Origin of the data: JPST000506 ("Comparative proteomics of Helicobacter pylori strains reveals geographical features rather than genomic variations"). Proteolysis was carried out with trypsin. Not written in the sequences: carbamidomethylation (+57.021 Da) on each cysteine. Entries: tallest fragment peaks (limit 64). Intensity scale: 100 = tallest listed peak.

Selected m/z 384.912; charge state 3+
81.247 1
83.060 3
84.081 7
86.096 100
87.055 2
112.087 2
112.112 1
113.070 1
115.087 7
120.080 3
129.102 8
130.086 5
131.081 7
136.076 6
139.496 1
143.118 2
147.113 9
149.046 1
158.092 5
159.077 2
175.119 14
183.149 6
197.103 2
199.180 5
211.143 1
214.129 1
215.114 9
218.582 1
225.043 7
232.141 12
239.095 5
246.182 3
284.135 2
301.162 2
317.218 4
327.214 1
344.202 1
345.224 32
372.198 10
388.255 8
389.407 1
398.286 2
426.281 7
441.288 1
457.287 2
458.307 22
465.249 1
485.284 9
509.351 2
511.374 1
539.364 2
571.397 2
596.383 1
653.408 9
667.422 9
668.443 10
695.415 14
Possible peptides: {"ASGRIPLIIGR": "99%"}
Elemental formula: C51H93N17O13
Theoretical neutral mass: 1151.7139 Da
Bond coverage: 8 of 10
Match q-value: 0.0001
Taxon: Helicobacter pylori
Precursor neutral mass: 1151.714 Da
Fragment annotation:
| m/z | ion |
|---|---|
| 175.119 | y1 +R |
| 232.141 | y2 +G |
| 345.224 | y3 +I |
| 458.307 | y4 +I |
| 571.397 | y5 +L |
| 668.443 | y6 +P |
| 159.077 | b2 +AS |
| 372.198 | b4 +GR |
| 485.284 | b5 +I |
| 695.415 | b7 +PL |
| 158.092 | y1-NH3 |
| 214.129 | y2-H2O |
| 215.114 | y2-NH3 |
| 441.288 | y4-NH3 |
| 131.081 | a2 |
| 344.202 | a4 |
| 457.287 | a5 |
| 667.422 | a7 |
| 183.149 | internal IP-CO |
| 211.143 | internal IP |
| 301.162 | internal SGR |
| 86.096 | immonium L/I |
| 112.087 | immonium R-NH3 |
Looks chimeric with: LRGVLNIAAVK/3 at m/z 385.25, with y1 147.113, y2 246.182, y3 317.218, b3 327.214, y4 388.255, b4 426.281, b5 539.364, b6 653.408